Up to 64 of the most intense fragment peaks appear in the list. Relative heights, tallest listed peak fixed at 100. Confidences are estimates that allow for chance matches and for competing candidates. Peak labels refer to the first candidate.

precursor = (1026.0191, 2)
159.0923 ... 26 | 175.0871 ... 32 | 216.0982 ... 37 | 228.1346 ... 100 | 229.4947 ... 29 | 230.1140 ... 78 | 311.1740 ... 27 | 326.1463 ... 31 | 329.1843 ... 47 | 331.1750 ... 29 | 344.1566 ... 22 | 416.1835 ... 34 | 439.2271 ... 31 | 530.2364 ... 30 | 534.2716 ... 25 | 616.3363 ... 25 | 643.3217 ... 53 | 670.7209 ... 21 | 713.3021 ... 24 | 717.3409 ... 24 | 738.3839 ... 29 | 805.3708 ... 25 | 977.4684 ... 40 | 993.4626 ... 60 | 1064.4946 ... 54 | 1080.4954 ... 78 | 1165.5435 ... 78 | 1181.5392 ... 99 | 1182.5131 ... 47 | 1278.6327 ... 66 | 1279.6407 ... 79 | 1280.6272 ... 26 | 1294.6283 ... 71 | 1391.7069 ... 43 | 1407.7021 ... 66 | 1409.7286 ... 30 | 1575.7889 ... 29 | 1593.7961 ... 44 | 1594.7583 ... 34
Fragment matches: [(228.1346, "b2"), (1279.6407, "y11 13C"), (1165.5435, "y10"), (1278.6327, "y11"), (1407.7021, "y12"), (1064.4946, "y9"), (329.1843, "b3"), (311.1740, "b3-H2O")]
Candidates, best first:
1. QVTAMIEITIIDDAEFEL | tentative, 45%

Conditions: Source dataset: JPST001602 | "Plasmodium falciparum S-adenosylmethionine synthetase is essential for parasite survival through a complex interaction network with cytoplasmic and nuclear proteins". Experimental condition: organism: Plasmodium falciparum; strain: NF54; extract: streptavidin pull-down of biotinylated proteins; method: nanoLC-MS/MS Orbitrap Exploris 480 DDA positive mode. Proteins were cut into peptides with trypsin. The peptide ions were fragmented by HCD.